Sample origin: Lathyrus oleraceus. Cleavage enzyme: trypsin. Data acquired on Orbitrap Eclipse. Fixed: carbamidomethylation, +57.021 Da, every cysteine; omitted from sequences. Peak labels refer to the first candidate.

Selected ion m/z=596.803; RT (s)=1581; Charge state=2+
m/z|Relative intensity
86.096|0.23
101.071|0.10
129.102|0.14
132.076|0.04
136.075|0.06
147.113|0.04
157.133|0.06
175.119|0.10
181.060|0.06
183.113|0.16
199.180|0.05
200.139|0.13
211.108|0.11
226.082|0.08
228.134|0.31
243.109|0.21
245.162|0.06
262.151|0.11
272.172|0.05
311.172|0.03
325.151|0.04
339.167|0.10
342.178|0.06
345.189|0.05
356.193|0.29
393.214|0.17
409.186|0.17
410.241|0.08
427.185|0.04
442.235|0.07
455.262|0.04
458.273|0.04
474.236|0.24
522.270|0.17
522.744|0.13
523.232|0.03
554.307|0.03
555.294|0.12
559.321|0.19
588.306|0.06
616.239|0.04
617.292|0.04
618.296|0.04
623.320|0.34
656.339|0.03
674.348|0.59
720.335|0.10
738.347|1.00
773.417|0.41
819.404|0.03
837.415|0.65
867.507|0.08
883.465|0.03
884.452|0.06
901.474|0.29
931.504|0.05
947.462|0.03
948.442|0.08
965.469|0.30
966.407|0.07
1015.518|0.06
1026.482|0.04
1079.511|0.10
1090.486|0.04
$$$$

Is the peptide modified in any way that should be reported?
Yes, the following: oxidation on M8.

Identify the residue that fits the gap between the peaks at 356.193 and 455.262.
The match is valine (V): gap 99.069, residue mass 99.068.

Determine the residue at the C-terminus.
Arginine (R).

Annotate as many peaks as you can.
y6 = 738.347; y7 = 837.415; y6-CH4SO = 674.348; y7-CH4SO = 773.417; y5 = 623.320; b2 = 228.134; y8 = 965.469; y8-CH4SO = 901.474; b3 = 356.193; y8-H2O^2+ = 474.236; imm. L/I = 86.096; internal NQ = 243.109; y5-CH4SO = 559.321; y3 = 409.186; y4 = 522.270; a2 = 200.139; b2-NH3 = 211.108; y2 = 262.151; y6-H2O = 720.335; y1 = 175.119; b3-NH3 = 339.167; imm. Q = 101.071; y9 = 1079.511; y8-NH3 = 948.442; y9-CH4SO = 1015.518; internal NQV = 342.178; y3-CH4SO = 345.189; y4-CH4SO = 458.273; b4 = 455.262; y8-H2O = 947.462; y7-H2O = 819.404

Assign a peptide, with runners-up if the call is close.
INQVDTLM[Oxidation]SR
Assignment confidence: firm, 99%
Lower-ranked matches: none close

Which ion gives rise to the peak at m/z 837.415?
m/z 837.415 represents y7, namely the last 7 residues (VDTLMSR), charge 1+.

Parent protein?
Protein ACTIVITY OF BC1 COMPLEX KINASE 7 (KIW84_053069, A0A9D4WQE8, Pisum sativum), residues 399 to 408; number of other genes with the same peptide: 1.

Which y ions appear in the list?
y1, y2, y3, y4, y5, y6, y7, y8 and y9.

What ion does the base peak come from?
m/z 738.347, ion y6, the last 6 residues (DTLMSR), charge 1+.